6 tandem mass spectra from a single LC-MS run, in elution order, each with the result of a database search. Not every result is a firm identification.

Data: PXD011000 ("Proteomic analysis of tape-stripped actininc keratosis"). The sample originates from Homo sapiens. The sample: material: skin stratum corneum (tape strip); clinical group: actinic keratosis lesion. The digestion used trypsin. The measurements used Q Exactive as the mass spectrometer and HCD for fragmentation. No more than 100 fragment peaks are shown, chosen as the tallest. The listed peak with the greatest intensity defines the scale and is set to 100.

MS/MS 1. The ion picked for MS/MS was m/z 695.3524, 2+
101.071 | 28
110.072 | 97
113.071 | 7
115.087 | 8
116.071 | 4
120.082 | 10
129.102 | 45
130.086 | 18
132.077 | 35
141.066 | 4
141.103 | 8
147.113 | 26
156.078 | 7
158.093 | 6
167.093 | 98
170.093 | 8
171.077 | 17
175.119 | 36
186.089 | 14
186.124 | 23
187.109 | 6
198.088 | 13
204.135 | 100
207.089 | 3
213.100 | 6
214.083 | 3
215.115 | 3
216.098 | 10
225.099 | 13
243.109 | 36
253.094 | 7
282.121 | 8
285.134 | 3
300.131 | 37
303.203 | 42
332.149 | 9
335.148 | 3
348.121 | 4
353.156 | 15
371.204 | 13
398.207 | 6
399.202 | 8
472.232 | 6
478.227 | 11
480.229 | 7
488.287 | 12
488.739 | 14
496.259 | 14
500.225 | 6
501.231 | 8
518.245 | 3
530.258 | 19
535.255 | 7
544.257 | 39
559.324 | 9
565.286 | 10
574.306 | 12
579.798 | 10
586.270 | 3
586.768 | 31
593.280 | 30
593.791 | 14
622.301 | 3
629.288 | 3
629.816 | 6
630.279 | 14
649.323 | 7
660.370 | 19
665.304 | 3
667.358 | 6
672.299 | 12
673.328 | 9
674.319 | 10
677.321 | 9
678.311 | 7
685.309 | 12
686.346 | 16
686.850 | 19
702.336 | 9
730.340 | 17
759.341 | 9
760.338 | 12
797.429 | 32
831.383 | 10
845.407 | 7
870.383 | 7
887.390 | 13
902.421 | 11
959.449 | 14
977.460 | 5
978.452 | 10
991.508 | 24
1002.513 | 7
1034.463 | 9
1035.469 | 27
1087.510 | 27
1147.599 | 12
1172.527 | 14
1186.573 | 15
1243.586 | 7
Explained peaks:
  204.135 y2
  110.072 imm H
  129.102 y1-H2O
  303.203 y3
  544.257 b11++
  101.071 imm Q
  1087.510 b11
  147.113 y1
  186.124 y2-H2O
  686.850 precursor-NH3++
  130.086 y1-NH3
  686.346 precursor-H2O++
  1186.573 b12
  959.449 b10
  593.791 b12++
  488.287 y5
  902.421 b9
  120.082 imm F
  831.383 b8
  559.324 y6
  1243.586 b13
  535.255 b11-H2O++
  480.229 b10++
  187.109 y2-NH3
  622.301 b13++
Top hit: FGQ(-17.03)GIHHAAGQVGK
Confidence: speculative
Close rivals: none close

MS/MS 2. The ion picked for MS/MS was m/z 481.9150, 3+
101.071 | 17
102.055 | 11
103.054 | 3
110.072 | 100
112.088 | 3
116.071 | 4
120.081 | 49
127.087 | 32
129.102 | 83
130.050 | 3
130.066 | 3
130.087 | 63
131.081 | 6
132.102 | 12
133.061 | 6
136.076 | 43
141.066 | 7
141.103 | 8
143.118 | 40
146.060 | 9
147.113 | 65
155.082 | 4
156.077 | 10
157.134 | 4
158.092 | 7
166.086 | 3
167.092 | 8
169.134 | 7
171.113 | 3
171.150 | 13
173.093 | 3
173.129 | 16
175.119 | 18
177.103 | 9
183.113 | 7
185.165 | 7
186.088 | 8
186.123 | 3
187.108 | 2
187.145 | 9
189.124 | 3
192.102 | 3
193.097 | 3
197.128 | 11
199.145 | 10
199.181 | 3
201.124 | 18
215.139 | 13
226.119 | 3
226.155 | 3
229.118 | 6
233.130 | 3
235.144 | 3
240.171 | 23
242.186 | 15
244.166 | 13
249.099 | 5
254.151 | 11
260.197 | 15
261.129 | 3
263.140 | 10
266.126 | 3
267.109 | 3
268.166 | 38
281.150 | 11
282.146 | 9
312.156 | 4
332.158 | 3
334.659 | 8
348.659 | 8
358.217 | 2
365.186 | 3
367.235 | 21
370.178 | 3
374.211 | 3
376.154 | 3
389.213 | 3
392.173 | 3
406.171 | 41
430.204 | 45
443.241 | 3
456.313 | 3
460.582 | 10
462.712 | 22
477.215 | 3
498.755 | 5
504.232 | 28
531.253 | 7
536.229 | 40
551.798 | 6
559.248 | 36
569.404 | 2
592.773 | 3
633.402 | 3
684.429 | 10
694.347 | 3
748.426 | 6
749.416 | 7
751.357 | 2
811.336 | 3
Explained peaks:
  110.072 imm H
  129.102 y1-H2O
  147.113 y1
  130.087 y1-NH3
  430.204 b3
  406.171 b6++
  536.229 b8++
  559.248 b4
  462.712 b7++
  242.186 y2-H2O
  260.197 y2
  102.055 imm E
  460.582 precursor-CH4SO+++
  684.429 y6-CH4SO
  187.145 y3++
  348.659 b5++
  158.092 b2++
  531.253 a4
  748.426 y6
  112.088 imm R-NH3
  592.773 b9++
  376.154 int(DLM(+15.99))
  443.241 y7++
  374.211 int(LM(+15.99)L)
  811.336 b6
  633.402 y5
  569.404 y5-CH4SO
Top hit: (+57.02)-RTDEHDLM(+15.99)LLK
Confidence: tentative
Close rivals: RTD(+57.02)EHDLM(+15.99)LLK [speculative]

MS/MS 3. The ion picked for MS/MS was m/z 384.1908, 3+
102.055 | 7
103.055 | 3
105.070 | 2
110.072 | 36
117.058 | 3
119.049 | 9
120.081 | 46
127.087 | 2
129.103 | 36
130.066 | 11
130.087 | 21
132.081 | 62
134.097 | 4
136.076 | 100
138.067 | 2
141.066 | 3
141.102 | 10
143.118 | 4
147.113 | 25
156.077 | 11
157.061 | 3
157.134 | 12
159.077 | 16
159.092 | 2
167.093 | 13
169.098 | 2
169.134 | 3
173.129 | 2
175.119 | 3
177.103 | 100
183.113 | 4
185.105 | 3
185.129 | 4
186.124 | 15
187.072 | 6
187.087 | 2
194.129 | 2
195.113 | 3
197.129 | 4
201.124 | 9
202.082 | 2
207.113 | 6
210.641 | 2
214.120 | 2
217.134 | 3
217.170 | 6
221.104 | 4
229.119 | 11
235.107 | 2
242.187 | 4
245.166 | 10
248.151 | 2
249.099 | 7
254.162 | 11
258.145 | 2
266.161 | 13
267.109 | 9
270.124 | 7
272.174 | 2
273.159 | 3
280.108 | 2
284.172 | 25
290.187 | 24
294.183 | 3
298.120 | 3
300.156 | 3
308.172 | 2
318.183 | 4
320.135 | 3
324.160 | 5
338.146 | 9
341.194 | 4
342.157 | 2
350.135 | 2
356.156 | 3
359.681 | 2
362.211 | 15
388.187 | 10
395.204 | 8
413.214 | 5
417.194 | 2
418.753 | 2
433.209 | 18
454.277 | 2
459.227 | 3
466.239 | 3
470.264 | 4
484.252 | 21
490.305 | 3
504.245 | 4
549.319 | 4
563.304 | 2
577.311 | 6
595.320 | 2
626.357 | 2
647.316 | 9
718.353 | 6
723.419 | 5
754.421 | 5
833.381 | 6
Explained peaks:
  136.076 imm Y
  177.103 a1
  120.081 imm F
  129.103 y1-H2O
  110.072 imm H
  147.113 y1
  284.172 y2
  290.187 a2
  130.087 y1-NH3
  484.252 y4
  433.209 b3
  159.077 int(DA-CO)
  266.161 y2-H2O
  229.119 int(LD)
  267.109 int(EH)
  338.146 int(AEH)
  647.316 y5
  201.124 int(LD-CO)
  395.204 y3-H2O
  249.099 int(EH-H2O)
  102.055 imm E
  187.072 int(DA)
  833.381 y7
  718.353 y6
  207.113 y3++
  413.214 y3
  324.160 y5++
  318.183 b2
  504.245 b4
  320.135 int(AEH-H2O)
  466.239 y4-H2O
  300.156 int(LDA)
  235.107 int(AY)
  417.194 y7++
  359.681 y6++
  350.135 int(DAY)
Top hit: (+57.02)-FLDAYAEHK
Confidence: fair
Close rivals: none close

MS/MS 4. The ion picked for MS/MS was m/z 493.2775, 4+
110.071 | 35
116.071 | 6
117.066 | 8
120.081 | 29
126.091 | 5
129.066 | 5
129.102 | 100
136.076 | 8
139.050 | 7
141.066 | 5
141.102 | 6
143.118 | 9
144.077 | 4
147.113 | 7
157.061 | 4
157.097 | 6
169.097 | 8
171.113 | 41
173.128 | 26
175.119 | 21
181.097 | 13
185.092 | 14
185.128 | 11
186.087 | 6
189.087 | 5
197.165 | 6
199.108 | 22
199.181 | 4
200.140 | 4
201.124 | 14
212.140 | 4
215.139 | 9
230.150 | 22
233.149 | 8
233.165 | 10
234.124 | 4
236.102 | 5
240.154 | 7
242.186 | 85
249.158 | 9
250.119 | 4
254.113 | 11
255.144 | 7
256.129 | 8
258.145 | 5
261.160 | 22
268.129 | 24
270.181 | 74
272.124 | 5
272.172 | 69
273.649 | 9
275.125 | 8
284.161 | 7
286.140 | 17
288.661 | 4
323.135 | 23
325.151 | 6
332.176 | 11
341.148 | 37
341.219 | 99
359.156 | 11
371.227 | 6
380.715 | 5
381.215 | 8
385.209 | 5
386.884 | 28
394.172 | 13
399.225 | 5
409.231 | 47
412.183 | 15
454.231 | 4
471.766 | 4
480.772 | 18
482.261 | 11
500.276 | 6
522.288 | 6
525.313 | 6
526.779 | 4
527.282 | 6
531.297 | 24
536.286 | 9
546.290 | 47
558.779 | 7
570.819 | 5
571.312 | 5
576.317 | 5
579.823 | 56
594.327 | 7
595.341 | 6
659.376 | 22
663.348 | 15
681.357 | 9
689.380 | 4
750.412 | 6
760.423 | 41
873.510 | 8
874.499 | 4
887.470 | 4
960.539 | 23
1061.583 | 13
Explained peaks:
  129.102 a1
  341.219 b3
  242.186 a2
  270.181 b2
  272.172 y2
  579.823 y10++
  546.290 y4
  409.231 y3
  171.113 int(PT-CO)
  760.423 y6
  110.071 imm H
  386.884 y10+++
  173.128 int(SL-CO)
  268.129 int(PTS-H2O)
  531.297 y9++
  960.539 y8
  199.108 int(PT)
  659.376 y5
  175.119 y1
  480.772 y8++
  286.140 int(PTS)
  201.124 int(SL)
  185.092 int(PS)
  1061.583 y9
  181.097 int(PT-H2O)
  254.113 int(PSS-H2O)
  185.128 int(IA)
  359.156 int(PSSS)
  273.649 y4++
  215.139 int(LT)
  681.357 b7-H2O
  873.510 y7
  256.129 int(APS)
  275.125 int(HH)
  169.097 int(AP)
  594.327 b6-H2O
  255.144 y2-NH3
  141.102 int(AP-CO)
  157.097 b1
  522.288 y9-H2O++
  570.819 y10-H2O++
  571.312 y10-NH3++
  380.715 y6++
  189.087 int(TS)
  399.225 int(SLPT)
  272.124 int(PSS)
  385.209 int(SSLP)
  471.766 y8-H2O++
Top hit: (+57.02)-VIAPSSSLPTSLTIHHPR
Confidence: good
Close rivals: none close
Monoisotopic mass: 1969.0745 Da
Protein match: Desmoglein-1 (DSG1, Q02413)
Taxon: Homo sapiens

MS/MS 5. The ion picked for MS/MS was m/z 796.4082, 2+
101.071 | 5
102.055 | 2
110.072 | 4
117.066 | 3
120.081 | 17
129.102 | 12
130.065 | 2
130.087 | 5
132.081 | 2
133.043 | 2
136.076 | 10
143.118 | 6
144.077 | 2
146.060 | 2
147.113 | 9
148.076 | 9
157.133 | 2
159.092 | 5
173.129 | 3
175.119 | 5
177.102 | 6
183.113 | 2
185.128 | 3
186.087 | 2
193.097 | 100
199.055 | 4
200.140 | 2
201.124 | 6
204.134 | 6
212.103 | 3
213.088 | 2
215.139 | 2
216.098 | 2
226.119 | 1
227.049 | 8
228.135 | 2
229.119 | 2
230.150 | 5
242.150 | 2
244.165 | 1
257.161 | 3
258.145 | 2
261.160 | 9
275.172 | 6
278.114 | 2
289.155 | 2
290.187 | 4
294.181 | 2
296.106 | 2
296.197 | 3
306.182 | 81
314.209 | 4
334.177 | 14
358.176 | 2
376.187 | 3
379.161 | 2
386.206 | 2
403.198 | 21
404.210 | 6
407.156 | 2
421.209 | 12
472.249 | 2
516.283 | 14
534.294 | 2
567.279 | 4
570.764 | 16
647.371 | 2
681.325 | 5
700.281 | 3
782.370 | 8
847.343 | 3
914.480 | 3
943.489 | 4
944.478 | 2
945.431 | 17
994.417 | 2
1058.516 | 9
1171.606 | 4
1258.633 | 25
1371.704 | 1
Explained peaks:
  193.097 a1
  306.182 a2
  1258.633 y11
  403.198 b3-H2O
  945.431 y8
  334.177 b2
  516.283 b4-H2O
  129.102 y1-H2O
  421.209 b3
  136.076 imm Y
  147.113 y1
  1058.516 y9
  782.370 y7
  275.172 y3
  204.134 y2
  201.124 int(IS)
  681.325 y6
  130.087 y1-NH3
  1171.606 y10
  567.279 y5
  314.209 int(ISL)
  173.129 int(IS-CO)
  296.197 int(ISL-H2O)
  257.161 y3-H2O
  534.294 b4
  258.145 y3-NH3
  102.055 imm E
  379.161 int(YTN)
  386.206 y4-H2O
  216.098 int(TN)
  278.114 int(NY)
  647.371 b5
  407.156 int(NYE)
  183.113 int(IS-H2O)
Top hit: (+57.02)-YISLIYTNYEAGK
Confidence: fair
Close rivals: none close

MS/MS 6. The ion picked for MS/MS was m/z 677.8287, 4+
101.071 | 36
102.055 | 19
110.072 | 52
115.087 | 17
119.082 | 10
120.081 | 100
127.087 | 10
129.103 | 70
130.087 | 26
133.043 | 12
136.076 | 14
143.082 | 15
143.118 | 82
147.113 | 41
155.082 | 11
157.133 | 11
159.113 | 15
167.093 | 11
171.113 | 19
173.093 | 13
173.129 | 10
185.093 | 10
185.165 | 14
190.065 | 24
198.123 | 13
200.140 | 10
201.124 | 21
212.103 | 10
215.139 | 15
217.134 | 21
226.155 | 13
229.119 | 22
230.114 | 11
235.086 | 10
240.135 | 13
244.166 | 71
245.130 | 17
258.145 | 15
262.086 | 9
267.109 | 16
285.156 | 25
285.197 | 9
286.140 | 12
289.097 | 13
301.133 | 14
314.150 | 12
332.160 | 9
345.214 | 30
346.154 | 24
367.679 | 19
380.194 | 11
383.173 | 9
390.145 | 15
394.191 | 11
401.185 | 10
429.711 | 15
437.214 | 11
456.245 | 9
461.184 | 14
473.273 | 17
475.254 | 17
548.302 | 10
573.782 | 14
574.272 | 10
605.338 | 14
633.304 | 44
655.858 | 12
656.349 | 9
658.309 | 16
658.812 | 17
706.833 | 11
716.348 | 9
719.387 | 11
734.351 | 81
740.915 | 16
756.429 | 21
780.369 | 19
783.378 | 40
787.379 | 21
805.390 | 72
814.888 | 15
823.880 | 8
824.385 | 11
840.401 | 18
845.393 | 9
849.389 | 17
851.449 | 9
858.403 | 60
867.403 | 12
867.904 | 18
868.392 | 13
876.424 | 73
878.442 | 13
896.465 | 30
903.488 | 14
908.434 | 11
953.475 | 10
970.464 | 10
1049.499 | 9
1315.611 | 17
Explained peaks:
  120.081 imm F
  143.118 int(VA-CO)
  734.351 y6
  876.424 y8
  805.390 y7
  244.166 y2
  129.103 y1-H2O
  110.072 imm H
  633.304 y5
  147.113 y1
  101.071 imm Q
  345.214 y3
  130.087 y1-NH3
  190.065 a1
  346.154 b2
  229.119 int(DL)
  217.134 int(PF-CO)
  787.379 y7-H2O
  201.124 int(DL-CO)
  367.679 y6++
  171.113 int(VA)
  780.369 b12++
  102.055 imm E
  867.904 b14++ M+1
  473.273 y4
  1315.611 b10
  115.087 int(AA-CO)
  245.130 int(PF)
  658.812 b10++ M+1
  658.309 b10++
  267.109 int(HE)
  429.711 y8-H2O++
  258.145 int(SVA)
  143.082 int(AA)
  814.888 b13-H2O++
  390.145 int(TC(+57.02)Q)
  461.184 b3
  240.135 int(SVA-H2O)
  226.155 y2-H2O
  173.093 int(AT)
  289.097 int(C(+57.02)Q)
  133.043 imm C(cam)
  314.150 int(PFS-H2O)
  867.403 b14++
  380.194 int(LHE)
  394.191 y7-H2O++
  824.385 b13++ M+1
  706.833 b11++
  155.082 int(AT-H2O)
  230.114 int(QT)
  574.272 b4
  212.103 int(QT-H2O)
  332.160 int(PFS)
  262.086 int(TC(+57.02))
  456.245 y4-NH3
  823.880 b13++
Top hit: (+57.02)-C(+57.02)KDLNTFLHEPFSSVAATC(+57.02)QTPK
Confidence: fair
Close rivals: none close